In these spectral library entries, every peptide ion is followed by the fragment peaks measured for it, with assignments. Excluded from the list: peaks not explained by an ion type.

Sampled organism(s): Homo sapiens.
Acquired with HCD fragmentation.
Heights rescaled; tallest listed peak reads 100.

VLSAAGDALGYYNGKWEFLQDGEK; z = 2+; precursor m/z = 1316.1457
[129.103,15%] <y1-H2O>
[147.113,18%] <y1>
[185.166,15%] <a2>
[213.161,25%] <b2>
[244.095,13%] <internal QD>
[282.183,15%] <b3-H2O>
[300.194,14%] <b3>
[315.132,14%] <internal AAGD>
[333.178,100%] <y3>
[343.200,14%] <internal LSAA>
[353.219,19%] <b4-H2O>
[384.154,15%] <internal GYY>
[442.270,14%] <b5>
[448.204,53%] <y4>
[558.259,13%] <y5-H2O>
[559.235,20%] <y5-NH3>
[576.265,42%] <y5>
[596.306,20%] <b7-H2O>
[614.313,31%] <b7>
[667.342,38%] <b8-H2O>
[685.354,37%] <b8>
[689.347,48%] <y6>
[780.434,15%] <b9-H2O>
[798.443,18%] <b9>
[836.418,66%] <y7>
[855.471,18%] <b10>
[965.464,40%] <y8>
[1009.487,26%] <y17²⁺>
[1009.986,42%] <y17²⁺ isotope>
[1018.531,14%] <b11>
[1095.519,18%] <y19²⁺>
[1096.013,32%] <y19²⁺ isotope>
[1151.544,56%] <y9>
[1166.559,16%] <y21²⁺>
[1210.082,31%] <y22²⁺>
[1279.639,15%] <y10>
[1307.642,50%] <parent-NH3²⁺>
[1336.663,42%] <y11>
[1450.702,33%] <y12>
[1613.756,43%] <y13>
[1614.761,55%] <y13 isotope>
[1776.835,19%] <y14>
[1816.825,14%] <y15-NH3>
[1833.852,68%] <y15>
[2190.020,12%] <y19>
Certainty: 99%